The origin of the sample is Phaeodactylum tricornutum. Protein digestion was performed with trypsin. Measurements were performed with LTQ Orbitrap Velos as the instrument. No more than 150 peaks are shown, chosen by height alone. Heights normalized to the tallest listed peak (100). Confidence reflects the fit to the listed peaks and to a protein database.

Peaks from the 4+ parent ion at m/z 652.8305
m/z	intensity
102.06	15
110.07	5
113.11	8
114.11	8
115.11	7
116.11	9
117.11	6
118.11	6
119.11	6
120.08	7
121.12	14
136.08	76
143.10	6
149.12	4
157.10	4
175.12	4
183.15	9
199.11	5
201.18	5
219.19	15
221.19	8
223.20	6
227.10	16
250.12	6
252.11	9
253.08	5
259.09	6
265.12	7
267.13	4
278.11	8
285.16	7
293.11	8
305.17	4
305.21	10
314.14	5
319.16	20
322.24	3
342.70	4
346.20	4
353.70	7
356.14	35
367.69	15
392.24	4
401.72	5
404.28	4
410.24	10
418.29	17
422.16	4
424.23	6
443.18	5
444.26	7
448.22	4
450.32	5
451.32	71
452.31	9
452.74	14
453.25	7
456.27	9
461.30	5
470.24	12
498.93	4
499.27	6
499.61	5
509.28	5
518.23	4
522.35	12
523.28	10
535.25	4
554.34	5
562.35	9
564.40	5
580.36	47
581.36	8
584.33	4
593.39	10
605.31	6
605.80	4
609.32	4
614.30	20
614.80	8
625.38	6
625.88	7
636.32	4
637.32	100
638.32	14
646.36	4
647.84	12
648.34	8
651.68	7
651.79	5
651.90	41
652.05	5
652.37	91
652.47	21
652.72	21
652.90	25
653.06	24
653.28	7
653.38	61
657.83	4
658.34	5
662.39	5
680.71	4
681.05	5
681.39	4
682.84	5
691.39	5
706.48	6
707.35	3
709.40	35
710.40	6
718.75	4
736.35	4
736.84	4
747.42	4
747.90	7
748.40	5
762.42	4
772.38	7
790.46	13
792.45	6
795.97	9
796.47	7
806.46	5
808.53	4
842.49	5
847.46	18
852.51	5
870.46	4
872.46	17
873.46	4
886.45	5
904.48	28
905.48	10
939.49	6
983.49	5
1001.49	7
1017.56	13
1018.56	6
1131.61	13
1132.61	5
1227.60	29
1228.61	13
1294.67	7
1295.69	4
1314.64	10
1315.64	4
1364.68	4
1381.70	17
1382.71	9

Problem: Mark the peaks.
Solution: 451.32 is y1 | 580.36 is y2 | 709.40 is y3 | 872.46 is y4 | 1227.60 is y7 | 614.30 is y7++ | 1314.64 is y8 | 657.83 is y8++ | 523.28 is b1 | 637.32 is b2 | 847.46 is b4 | 904.48 is b5 | 1017.56 is b6 | 1131.61 is b7 | 1294.67 is b8 | 1381.70 is b9 | 562.35 is y2-H2O | 691.39 is y3-H2O | 346.20 is y3-H2O++ | 983.49 is y5-H2O | 1364.68 is b9-NH3 | 609.32 is a2 | 199.11 is internal PE-CO | 227.10 is internal PE | 250.12 is internal NY-CO | 259.09 is internal EE | 265.12 is internal EY-CO | 278.11 is internal NY | 285.16 is internal GLN | 293.11 is internal EY | 314.14 is internal SPE | 356.14 is internal PEE | 443.18 is internal SPEE | 448.22 is internal GLNY | 102.06 is immonium E | 136.08 is immonium Y | 305.21 is tag ion | 113.11 is reporter ion | 114.11 is reporter ion | 115.11 is reporter ion | 116.11 is reporter ion | 117.11 is reporter ion | 118.11 is reporter ion | 119.11 is reporter ion | 121.12 is reporter ion | 581.36 is y2 M+1 | 614.80 is y7++ M+1 | 710.40 is y3 M+1 | 873.46 is y4 M+1 | 905.48 is b5 M+1 | 1018.56 is b6 M+1 | 1132.61 is b7 M+1 | 1228.61 is y7 M+1 | 1315.64 is y8 M+1 | 1382.71 is b9 M+1

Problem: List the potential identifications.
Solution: (+304.21)-W(+31.99)NPLGLNYSPEEYEEK(+304.21)
Confidence: good, 90%

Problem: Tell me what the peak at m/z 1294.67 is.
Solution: At m/z 1294.67: b8, corresponding to the first 8 residues (WNPLGLNY), charge 1+.

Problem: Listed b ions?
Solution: b1, b2, b4, b5, b6, b7, b8 and b9.

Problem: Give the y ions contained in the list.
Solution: y1, y2, y3, y4, y7 and y8.

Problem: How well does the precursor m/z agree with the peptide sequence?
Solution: The m/z calculates to 652.8311, so the error is -1.0 ppm.